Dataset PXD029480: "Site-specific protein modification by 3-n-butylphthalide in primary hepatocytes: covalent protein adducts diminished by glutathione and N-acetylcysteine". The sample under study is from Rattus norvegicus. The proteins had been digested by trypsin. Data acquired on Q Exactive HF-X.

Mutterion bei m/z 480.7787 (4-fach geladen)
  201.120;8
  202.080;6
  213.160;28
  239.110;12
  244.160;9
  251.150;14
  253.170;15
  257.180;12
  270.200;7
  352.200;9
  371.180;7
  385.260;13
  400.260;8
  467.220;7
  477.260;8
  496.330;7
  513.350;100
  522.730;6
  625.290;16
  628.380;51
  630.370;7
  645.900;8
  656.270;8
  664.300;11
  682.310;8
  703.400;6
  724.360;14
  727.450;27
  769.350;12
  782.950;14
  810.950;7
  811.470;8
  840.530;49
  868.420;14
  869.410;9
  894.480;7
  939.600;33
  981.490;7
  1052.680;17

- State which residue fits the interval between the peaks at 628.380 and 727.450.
  The gap comes to 99.070. The residue that fits is valine (V), residue mass 99.068.

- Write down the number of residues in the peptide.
  The peptide is 18 residues long.

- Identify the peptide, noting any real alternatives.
  LVSGGTDTHLVLVDLRPK
P(correct): 0.99

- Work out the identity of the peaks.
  [(213.16, "b2"), (251.15, "int HL"), (257.18, "y4++"), (352.20, "int THL"), (400.26, "y3"), (496.33, "y4-NH3"), (513.35, "y4"), (628.38, "y5"), (645.90, "y11++"), (703.40, "y12++"), (727.45, "y6"), (810.95, "y15++"), (840.53, "y7"), (868.42, "b9"), (939.60, "y8"), (981.49, "b10"), (1052.68, "y9")]

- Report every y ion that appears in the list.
  y3, y4, y5, y6, y7, y8, y9, y11, y12 and y15.